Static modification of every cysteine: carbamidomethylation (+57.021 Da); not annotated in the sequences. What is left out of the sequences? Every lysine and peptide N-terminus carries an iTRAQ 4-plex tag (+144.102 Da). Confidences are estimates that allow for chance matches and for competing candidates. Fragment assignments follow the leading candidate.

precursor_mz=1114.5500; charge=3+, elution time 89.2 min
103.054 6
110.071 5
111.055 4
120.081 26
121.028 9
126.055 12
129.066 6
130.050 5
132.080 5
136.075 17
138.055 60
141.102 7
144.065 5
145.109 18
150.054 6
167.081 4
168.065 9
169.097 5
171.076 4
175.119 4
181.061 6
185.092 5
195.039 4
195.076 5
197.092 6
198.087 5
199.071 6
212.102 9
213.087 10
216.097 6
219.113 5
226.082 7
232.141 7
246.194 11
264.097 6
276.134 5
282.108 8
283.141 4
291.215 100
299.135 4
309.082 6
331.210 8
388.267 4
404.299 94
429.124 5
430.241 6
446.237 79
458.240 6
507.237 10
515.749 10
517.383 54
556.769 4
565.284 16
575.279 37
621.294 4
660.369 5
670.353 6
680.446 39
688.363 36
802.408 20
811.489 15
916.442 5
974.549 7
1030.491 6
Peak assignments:
immonium F 120.081
immonium Y 136.075
tag ion 145.109
int(SQ-H2O) 198.087
int(SQ) 216.097
b1 232.141
int(FQ) 276.134
y1 291.215
b2 331.210
y2 404.299
b3 446.237
y3 517.383
b4 575.279
a5 660.369
b5-H2O 670.353
y4 680.446
b5 688.363
b6 802.408
y5 811.489
b7 916.442
y6 974.549
b8 1030.491
What it could be:
* SVDELNNNVEAVSQTSSSSFQYMYLLK, 99%
Cleavages seen: 14 of 26 | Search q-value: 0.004 | Protein match: Fibrinogen beta chain (FGB, P02675) | Organism: Homo sapiens

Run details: The sample under study is from Homo sapiens. Recorded for this sample: material: brain vessel tissue; groups in itraq mix: control and three intracranial aneurysm subgroups (pooled). Protease: trypsin. MS instrument: LTQ Orbitrap | fragmentation: HCD.